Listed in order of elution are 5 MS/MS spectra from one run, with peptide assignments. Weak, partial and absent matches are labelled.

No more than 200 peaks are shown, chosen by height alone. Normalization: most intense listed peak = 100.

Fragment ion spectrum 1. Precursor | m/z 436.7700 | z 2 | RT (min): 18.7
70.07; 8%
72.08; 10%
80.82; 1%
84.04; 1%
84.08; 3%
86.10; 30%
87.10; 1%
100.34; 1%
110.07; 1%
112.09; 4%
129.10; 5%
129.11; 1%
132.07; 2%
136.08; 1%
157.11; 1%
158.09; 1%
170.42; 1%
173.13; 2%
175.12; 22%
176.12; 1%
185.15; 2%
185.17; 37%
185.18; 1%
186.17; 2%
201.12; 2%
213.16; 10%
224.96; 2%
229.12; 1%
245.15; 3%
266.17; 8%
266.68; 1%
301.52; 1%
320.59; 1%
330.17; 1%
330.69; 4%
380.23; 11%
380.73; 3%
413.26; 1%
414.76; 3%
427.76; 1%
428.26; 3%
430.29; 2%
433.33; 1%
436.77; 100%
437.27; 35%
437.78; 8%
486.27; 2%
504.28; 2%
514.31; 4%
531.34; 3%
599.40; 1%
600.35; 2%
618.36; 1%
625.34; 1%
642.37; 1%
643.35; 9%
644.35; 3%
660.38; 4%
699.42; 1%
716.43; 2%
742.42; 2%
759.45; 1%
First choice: LVETVRR
Chance of being right: 85%
Lower-ranked matches: none close
Annotated peaks:
175.12 → y1+
430.29 → y3+
531.34 → y4+
266.17 → y4++
660.38 → y5+
330.69 → y5++
759.45 → y6+
380.23 → y6++
213.16 → b2+
157.11 → y1-H2O+
158.09 → y1-NH3+
413.26 → y3-NH3+
514.31 → y4-NH3+
642.37 → y5-H2O+
643.35 → y5-NH3+
742.42 → y6-NH3+
185.17 → a2+
427.76 → parent-H2O++
428.26 → parent-NH3++
436.77 → parent++
173.13 → internal TV-CO
201.12 → internal TV
229.12 → internal VE
486.27 → internal ETVR
72.08 → immonium V
84.04 → immonium E-H2O
86.10 → immonium L/I
112.09 → immonium R-NH3
87.10 → immonium L/I isotope
176.12 → y1+ isotope
186.17 → a2+ isotope
266.68 → y4++ isotope
380.73 → y6++ isotope
437.27 → parent++ isotope
437.78 → parent++ 2nd isotope
644.35 → y5-NH3+ isotope

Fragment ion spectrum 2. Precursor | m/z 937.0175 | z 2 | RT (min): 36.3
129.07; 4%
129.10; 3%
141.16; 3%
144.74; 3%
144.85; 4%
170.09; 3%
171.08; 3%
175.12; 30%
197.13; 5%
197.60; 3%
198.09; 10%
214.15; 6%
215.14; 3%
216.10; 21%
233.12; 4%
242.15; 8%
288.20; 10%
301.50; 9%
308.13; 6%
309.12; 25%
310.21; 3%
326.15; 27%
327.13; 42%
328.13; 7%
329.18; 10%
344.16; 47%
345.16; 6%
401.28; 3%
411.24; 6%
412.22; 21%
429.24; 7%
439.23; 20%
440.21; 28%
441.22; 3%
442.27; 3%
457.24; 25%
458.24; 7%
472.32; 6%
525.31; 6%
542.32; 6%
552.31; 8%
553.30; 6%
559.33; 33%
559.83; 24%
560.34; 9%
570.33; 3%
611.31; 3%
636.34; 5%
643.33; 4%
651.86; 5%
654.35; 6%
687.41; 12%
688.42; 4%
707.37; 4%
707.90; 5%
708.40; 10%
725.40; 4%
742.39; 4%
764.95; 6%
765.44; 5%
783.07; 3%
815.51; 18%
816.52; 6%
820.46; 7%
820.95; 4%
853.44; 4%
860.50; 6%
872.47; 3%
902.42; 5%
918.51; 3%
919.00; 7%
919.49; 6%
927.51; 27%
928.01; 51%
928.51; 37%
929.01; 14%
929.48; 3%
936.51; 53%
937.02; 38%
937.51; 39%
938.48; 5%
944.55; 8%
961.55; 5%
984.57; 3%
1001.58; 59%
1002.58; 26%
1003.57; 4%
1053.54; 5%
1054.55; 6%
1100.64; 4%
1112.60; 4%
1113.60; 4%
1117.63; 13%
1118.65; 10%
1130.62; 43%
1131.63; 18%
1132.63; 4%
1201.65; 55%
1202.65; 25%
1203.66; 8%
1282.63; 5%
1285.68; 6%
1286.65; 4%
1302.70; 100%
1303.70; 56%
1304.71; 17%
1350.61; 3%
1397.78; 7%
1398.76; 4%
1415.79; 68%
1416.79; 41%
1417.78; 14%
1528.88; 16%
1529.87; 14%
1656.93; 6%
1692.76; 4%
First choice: no reliable match

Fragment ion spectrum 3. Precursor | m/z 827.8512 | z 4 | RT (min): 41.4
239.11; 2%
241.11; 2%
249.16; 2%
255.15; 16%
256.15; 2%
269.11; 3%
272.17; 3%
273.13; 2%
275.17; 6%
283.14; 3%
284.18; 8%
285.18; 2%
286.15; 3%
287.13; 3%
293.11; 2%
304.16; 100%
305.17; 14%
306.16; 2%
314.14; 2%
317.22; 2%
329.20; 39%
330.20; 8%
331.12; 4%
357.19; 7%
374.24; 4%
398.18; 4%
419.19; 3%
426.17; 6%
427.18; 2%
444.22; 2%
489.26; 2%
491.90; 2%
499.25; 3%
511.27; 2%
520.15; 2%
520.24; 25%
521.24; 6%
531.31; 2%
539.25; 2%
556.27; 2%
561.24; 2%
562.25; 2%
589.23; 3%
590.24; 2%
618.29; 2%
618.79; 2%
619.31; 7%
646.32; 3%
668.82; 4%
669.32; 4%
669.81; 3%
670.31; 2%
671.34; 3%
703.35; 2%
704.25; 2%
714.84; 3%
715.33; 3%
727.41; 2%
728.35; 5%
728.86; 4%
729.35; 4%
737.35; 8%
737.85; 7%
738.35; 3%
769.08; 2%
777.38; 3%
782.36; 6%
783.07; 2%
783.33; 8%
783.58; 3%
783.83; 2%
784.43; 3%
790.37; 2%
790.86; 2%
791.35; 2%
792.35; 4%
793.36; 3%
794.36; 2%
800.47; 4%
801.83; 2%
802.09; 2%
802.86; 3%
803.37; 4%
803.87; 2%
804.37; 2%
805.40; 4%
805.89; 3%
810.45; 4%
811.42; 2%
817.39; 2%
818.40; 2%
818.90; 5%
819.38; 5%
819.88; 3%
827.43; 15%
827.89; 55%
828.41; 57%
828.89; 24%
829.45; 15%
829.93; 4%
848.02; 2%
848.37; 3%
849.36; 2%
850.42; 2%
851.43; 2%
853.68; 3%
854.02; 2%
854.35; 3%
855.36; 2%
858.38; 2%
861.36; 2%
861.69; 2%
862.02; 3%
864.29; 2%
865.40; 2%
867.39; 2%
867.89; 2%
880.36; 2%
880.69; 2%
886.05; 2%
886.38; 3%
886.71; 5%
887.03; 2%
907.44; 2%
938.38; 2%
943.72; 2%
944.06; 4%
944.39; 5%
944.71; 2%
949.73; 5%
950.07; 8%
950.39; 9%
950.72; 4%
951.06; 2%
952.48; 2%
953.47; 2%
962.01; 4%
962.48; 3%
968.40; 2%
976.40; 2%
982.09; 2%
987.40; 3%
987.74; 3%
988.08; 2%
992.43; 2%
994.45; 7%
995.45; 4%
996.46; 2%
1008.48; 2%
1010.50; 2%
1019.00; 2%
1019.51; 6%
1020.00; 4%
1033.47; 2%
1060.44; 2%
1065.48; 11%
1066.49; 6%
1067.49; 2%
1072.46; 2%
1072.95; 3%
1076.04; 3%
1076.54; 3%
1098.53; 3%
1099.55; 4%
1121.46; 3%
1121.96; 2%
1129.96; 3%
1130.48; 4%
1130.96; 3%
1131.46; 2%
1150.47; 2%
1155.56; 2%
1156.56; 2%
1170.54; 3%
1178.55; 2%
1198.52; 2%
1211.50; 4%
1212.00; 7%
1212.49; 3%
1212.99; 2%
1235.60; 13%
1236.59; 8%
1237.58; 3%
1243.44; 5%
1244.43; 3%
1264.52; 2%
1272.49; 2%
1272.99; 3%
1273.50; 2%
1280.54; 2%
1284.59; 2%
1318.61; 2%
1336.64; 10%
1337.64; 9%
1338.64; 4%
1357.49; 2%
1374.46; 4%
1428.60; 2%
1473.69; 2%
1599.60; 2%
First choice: unassigned

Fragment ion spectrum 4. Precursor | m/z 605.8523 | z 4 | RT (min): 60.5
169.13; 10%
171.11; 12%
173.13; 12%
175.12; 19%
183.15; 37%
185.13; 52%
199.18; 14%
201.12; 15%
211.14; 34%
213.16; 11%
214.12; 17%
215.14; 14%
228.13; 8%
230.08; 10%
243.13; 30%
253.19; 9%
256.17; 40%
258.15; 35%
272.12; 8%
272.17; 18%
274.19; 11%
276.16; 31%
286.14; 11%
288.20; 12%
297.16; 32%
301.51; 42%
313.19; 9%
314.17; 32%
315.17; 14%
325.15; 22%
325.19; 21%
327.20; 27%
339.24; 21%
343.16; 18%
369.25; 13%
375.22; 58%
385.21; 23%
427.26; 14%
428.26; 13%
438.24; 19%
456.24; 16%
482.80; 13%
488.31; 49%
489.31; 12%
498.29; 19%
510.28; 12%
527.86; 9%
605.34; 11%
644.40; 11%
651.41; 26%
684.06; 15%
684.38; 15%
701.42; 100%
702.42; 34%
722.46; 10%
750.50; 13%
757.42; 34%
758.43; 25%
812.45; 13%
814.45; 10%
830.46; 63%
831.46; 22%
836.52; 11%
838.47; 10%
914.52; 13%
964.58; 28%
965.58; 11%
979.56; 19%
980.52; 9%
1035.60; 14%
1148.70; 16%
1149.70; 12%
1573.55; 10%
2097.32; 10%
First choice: no peptide assigned

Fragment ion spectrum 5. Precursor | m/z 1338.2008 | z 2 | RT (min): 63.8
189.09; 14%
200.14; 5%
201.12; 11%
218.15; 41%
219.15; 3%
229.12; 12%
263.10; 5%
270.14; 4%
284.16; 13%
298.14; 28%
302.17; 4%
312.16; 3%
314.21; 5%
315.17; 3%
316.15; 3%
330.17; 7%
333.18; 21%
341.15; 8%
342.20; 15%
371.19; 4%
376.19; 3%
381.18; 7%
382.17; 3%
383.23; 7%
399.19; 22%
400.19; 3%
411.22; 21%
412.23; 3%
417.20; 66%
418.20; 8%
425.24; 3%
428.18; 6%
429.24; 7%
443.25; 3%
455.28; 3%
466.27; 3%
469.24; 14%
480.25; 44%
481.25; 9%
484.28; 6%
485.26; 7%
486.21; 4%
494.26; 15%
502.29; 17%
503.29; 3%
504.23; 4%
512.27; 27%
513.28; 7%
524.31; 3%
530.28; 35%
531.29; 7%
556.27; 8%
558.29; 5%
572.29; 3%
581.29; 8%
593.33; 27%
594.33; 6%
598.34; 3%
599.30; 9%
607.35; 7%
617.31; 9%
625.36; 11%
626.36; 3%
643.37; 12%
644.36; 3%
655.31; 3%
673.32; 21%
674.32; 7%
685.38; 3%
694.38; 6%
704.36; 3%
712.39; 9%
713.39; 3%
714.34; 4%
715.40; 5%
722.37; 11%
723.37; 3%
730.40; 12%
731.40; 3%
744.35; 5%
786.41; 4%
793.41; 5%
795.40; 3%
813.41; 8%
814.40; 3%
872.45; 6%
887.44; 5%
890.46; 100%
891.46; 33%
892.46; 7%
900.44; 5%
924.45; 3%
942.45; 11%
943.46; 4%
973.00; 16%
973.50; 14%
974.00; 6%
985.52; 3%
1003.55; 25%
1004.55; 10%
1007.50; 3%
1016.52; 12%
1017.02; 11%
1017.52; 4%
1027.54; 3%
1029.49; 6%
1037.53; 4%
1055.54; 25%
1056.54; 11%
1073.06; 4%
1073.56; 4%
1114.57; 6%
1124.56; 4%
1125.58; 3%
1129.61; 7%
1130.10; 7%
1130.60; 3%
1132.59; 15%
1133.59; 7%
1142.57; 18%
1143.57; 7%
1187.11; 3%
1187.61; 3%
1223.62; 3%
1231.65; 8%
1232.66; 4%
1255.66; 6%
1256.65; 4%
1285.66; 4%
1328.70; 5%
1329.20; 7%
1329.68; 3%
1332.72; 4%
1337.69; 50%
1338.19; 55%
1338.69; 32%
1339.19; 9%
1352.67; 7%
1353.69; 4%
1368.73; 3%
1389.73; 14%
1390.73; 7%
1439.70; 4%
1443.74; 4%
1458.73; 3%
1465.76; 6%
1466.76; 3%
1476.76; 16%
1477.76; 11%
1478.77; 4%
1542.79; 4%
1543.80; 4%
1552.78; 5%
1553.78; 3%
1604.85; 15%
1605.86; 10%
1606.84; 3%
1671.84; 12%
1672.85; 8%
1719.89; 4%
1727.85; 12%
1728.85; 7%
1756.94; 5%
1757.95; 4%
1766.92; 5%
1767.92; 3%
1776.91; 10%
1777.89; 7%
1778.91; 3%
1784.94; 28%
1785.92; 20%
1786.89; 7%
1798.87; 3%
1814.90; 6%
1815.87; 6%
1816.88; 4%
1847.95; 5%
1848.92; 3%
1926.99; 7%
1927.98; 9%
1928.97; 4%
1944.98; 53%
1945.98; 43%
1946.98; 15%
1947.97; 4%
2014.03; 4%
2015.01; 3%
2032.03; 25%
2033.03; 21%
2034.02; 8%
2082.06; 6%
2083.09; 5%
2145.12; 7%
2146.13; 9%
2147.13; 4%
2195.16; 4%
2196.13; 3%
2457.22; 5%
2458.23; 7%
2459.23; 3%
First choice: no peptide assigned

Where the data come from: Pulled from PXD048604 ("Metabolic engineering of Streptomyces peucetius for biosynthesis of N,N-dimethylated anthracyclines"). The sample was obtained from Streptomyces peucetius subsp. caesius. Biomass lysed in SDS buffer, chloroform-methanol precipitation, RapiGest, DTT/iodoacetamide, trypsin digestion, StageTip C18 desalting; nanoLC (HSS T3 C18) on Q Exactive HF, positive DDA, MaxQuant LFQ. The protease here was trypsin. Instrument = Q Exactive HF; fragmentation = HCD.